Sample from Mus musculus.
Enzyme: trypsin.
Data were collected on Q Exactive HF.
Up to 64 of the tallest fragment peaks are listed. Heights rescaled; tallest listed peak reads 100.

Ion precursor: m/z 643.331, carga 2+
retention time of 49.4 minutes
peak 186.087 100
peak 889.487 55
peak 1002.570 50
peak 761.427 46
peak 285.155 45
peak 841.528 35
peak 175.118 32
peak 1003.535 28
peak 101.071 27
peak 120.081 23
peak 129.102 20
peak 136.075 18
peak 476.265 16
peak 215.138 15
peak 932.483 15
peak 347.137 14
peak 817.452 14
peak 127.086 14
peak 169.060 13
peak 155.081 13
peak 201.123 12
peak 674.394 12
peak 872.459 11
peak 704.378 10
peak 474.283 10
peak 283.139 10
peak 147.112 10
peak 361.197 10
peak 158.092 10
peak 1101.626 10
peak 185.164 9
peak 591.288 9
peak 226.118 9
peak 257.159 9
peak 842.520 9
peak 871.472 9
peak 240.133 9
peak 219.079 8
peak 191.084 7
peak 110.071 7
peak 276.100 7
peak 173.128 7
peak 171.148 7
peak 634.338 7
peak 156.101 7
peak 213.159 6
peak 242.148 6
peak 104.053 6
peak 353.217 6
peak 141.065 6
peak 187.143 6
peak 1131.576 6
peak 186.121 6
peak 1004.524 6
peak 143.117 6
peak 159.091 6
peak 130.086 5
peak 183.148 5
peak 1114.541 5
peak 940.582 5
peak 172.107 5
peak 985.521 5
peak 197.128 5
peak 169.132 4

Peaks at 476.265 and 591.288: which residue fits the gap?
The distance between the peaks is 115.023, which fits the residue mass of aspartate (D), 115.027.

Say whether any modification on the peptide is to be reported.
No.

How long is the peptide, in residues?
12 amino acid residues.

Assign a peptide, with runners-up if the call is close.
GPQADLIDAVMR (0.99)

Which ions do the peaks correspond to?
immonium Q 101.071, immonium M 104.053, a2 127.086, b2 155.081, y1-NH3 158.092, y1 175.118, b3 283.139, y4 476.265, y5 591.288, y6 704.378, y7 817.452, y8 932.483, y9-H2O 985.521, y9 1003.535, y10-NH3 1114.541, y10 1131.576
Looks chimeric with: ANVLQSSILWR, charge 2, m/z 643.87; its peaks: b2 186.087, b3 285.155, y2 361.197, y3 474.283, y5 674.394, y6 761.427, y7 889.487, y8 1002.570